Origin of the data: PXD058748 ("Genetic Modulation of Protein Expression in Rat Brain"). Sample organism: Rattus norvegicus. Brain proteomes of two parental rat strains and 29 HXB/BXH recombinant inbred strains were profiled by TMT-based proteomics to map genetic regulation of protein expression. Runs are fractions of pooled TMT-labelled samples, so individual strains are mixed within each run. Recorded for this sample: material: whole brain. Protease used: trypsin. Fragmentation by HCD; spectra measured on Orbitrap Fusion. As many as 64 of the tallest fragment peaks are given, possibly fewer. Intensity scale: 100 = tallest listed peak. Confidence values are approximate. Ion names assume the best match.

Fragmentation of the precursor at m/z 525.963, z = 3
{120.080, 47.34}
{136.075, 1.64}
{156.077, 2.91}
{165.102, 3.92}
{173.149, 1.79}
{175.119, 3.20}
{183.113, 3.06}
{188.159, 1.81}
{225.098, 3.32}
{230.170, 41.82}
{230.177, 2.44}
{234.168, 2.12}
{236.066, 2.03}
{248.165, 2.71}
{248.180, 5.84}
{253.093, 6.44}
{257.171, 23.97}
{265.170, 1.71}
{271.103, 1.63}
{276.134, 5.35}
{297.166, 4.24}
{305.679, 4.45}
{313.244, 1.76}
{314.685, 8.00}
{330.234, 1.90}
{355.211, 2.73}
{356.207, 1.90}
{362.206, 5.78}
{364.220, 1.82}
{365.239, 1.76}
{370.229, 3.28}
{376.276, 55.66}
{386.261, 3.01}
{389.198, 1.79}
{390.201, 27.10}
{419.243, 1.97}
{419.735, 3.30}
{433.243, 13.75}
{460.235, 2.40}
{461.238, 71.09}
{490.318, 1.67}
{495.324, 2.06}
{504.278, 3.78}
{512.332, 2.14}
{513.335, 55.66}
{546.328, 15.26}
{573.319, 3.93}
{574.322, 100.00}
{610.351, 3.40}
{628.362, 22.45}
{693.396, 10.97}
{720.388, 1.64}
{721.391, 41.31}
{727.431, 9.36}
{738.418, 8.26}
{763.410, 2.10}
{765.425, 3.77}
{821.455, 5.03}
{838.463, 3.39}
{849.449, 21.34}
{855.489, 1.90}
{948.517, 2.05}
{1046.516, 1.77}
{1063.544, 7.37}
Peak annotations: 376.276 y1 +K[TMT6plex] | 513.335 y2 +H | 257.171 y2²⁺ | 628.362 y3 +D | 314.685 y3²⁺ | 727.431 y4 +V | 364.220 y4²⁺ | 855.489 y5 +Q | 390.201 b1 +[TMT6plex]-C[Carbamidomethyl] | 461.238 b2 +A | 574.322 b3 +L | 721.391 b4 +F | 849.449 b5 +Q | 948.517 b6 +V | 1063.544 b7 +D | 495.324 y2-H2O | 610.351 y3-H2O | 305.679 y3-H2O²⁺ | 355.211 y4-H2O²⁺ | 838.463 y5-NH3 | 419.243 y5-H2O²⁺ | 419.735 y5-NH3²⁺ | 1046.516 b7-NH3 | 362.206 a1 | 433.243 a2 | 546.328 a3 | 693.396 a4 | 821.455 a5 | 225.098 DH-CO internal | 253.093 DH internal | 276.134 FQ internal | 120.080 F immonium | 230.170 intact tag
Suggested sequence: [TMT6plex]-C[Carbamidomethyl]ALFQVDHK[TMT6plex] (0.99)
Mods: a TMT 6/10/11-plex tag on the N-terminus, carbamidomethylation on C1 and a TMT 6/10/11-plex tag on K9
Formula: C65[13C]8H116N16[15N]2O18S
Share of listed intensity explained: 88%
Bonds covered: 8 of 8
From protein: cAMP and cAMP-inhibited cGMP 3',5'-cyclic phosphodiesterase 10A (Pde10a, Q9QYJ6)
Order not fixed by the main ion series: none